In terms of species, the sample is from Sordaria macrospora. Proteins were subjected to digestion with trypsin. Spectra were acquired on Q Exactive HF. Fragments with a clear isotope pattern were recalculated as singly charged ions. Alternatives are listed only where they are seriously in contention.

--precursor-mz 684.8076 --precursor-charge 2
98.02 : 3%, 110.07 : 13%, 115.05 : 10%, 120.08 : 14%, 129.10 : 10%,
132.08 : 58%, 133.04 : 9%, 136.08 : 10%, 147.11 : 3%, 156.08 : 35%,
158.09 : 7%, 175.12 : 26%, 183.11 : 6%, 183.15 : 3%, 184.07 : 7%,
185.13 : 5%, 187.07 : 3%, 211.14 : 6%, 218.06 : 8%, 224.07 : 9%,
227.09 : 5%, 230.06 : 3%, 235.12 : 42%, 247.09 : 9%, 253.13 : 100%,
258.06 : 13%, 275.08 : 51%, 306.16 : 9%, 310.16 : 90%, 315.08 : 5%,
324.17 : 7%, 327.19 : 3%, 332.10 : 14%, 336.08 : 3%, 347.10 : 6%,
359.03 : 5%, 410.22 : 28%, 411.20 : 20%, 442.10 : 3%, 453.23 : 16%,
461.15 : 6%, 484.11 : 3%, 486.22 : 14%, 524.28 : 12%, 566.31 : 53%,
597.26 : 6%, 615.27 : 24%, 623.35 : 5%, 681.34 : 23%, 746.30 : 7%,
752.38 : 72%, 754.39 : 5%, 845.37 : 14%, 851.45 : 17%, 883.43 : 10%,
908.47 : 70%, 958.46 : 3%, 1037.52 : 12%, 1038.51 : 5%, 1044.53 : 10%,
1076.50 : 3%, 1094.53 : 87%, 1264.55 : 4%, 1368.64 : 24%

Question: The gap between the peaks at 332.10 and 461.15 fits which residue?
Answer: Subtraction gives 129.05, which matches the residue mass of glutamate (E) (129.04).

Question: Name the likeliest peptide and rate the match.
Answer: NC[Carbamidomethyl]GEGVADIFMR, 99%

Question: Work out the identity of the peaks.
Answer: 1094.53 y10, 752.38 y6, 908.47 y8, 566.31 y4, 275.08 b2, 175.12 y1, 681.34 y5, 851.45 y7, 453.23 y3, 120.08 immonium F, 332.10 b3, 258.06 b2-NH3, 247.09 a2, 133.04 immonium C(cam), 306.16 y2, 218.06 internal-C[Carbamidomethyl]G, 158.09 y1-NH3, 347.10 internal-C[Carbamidomethyl]GE, 461.15 b4, 315.08 b3-NH3, 187.07 internal-GE